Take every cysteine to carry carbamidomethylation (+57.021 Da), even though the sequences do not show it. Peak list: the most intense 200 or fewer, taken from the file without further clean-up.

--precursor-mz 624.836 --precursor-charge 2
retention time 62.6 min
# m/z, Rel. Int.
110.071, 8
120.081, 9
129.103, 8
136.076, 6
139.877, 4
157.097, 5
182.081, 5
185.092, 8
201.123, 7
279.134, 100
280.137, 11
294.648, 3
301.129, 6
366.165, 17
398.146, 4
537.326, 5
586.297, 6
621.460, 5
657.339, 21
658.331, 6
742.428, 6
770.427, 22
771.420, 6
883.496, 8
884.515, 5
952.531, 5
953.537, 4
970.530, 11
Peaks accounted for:
- 182.08: y1 +Y
- 279.13: y2 +P
- 366.17: y3 +S
- 301.13: b2 +HY
- 586.30: b5 +TIA
- 657.34: b6 +A
- 770.43: b7 +L
- 883.50: b8 +L
- 970.53: b9 +S
- 952.53: b9-H2O
- 742.43: a7
- 157.10: int(SP-CO)
- 185.09: int(SP)
- 201.12: int(LS)
- 110.07: imm(H)
- 136.08: imm(Y)
- 280.14: y2 iso1
- 953.54: b9-H2O iso1
Candidate: HYTIAALLSPY - 99%
PTMs: none
Theoretical neutral mass: 1247.6550 Da
Share of listed intensity explained: 83%
Bond coverage: 7 of 10
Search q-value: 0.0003
From protein: Transthyretin (TTR, O46375)
Position in protein: 124-134
Cleavage: one end was not made by the enzyme

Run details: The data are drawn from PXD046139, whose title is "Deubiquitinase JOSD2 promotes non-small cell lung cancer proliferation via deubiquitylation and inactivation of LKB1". Species: Homo sapiens. The study asks how the deubiquitinase JOSD2 promotes non-small cell lung cancer growth, and it identifies LKB1 as a substrate whose kinase activity JOSD2 suppresses. The sample: material: cell lysate affinity pull-down. Digest: trypsin. Note that the data were acquired on Q Exactive Plus with HCD fragmentation.